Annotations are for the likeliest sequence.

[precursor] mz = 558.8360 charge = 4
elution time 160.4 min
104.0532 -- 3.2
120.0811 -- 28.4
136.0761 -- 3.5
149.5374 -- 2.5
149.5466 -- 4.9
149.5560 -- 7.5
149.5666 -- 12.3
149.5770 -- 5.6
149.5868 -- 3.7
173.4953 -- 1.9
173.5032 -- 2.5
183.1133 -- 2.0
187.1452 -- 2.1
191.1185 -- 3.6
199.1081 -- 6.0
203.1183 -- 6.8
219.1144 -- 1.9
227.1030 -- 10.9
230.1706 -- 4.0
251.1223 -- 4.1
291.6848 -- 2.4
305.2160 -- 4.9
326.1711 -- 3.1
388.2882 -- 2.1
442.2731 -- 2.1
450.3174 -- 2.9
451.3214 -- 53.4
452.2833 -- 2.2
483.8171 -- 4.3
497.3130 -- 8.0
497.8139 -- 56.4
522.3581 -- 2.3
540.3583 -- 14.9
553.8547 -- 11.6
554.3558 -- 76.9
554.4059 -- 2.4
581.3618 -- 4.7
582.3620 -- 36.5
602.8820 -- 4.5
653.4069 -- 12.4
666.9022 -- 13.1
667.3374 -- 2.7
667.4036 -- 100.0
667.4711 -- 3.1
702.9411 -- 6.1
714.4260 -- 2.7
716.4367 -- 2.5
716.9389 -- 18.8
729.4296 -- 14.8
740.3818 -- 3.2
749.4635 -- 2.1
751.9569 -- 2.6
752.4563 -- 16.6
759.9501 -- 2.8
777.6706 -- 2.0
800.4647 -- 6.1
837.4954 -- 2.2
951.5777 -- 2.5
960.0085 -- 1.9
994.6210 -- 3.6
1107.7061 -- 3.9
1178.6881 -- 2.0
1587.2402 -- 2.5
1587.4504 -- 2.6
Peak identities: 104.0532 = imm. M, 120.0811 = imm. F, 191.1185 = int AF-CO, 199.1081 = int PE-CO, 219.1144 = int AF, 227.1030 = int PE, 291.6848 = y_2^2, 305.2160 = whole tag, 326.1711 = int PEV, 451.3214 = y_1, 497.8139 = b_4^2, 554.3558 = b_5^2, 582.3620 = y_2, 602.8820 = b_6^2, 667.4036 = b_7^2, 716.9389 = b_8^2, 729.4296 = y_3, 752.4563 = b_9^2, 800.4647 = y_4, 994.6210 = b_4, 1107.7061 = b_5
Peptide matches: {"[+304.2071]-AK[+304.2071]GEIPEVAFMK[+304.2071]": "very strong, 99%"}
Mods: a TMTpro tag on the N-terminus, a TMTpro tag on K2 and a TMTpro tag on K12
Cleavages seen: 8 of 11
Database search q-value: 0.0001
Protein match: Nuclear RNA export factor 1 (Nxf1, Q99JX7)
Precursor neutral mass: 2231.315 Da
Stretches of unproven order: A1-E4

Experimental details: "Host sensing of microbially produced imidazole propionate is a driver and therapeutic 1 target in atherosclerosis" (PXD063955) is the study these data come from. Sample origin: Mus musculus. The protein sample was treated with trypsin for digestion. Instrument: Orbitrap Fusion; fragmentation: HCD.